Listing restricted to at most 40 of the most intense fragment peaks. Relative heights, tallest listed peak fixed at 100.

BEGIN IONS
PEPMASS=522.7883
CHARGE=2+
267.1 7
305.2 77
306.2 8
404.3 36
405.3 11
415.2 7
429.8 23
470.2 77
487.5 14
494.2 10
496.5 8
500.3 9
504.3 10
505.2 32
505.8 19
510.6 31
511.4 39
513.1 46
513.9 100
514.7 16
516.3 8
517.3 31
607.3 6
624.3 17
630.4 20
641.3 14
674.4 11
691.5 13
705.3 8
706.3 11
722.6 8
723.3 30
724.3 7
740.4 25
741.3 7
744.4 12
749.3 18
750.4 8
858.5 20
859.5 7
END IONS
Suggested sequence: ADNNLLVSAK
Match confidence: very high, 99%
Modifications: none
Calculated mass: 1043.5611 Da
Mass error: +0.9 ppm
Share of listed intensity explained: 54%
Identified fragments:
y3: 305.2
y4: 404.3
y5: 517.3
y6: 630.4
y7: 744.4
y8: 858.5
y8²⁺: 429.8
y9²⁺: 487.5
b4: 415.2
b6: 641.3
b7: 740.4
y5-NH3: 500.3
b6-NH3: 624.3
b7-NH3: 723.3
prec-H2O²⁺: 513.9
y4 M+1: 405.3
b7-NH3 M+1: 724.3
b7 M+1: 741.3
y8 M+1: 859.5

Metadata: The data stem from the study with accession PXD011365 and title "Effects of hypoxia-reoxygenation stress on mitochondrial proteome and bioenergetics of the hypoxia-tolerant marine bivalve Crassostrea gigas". This sample is of Magallana gigas origin. The sample: material: gill mitochondria; extract: phosphoprotein-enriched mitochondrial proteins. Protease for the digest: trypsin. MS2 resolution: low (0.5 m/z tolerance).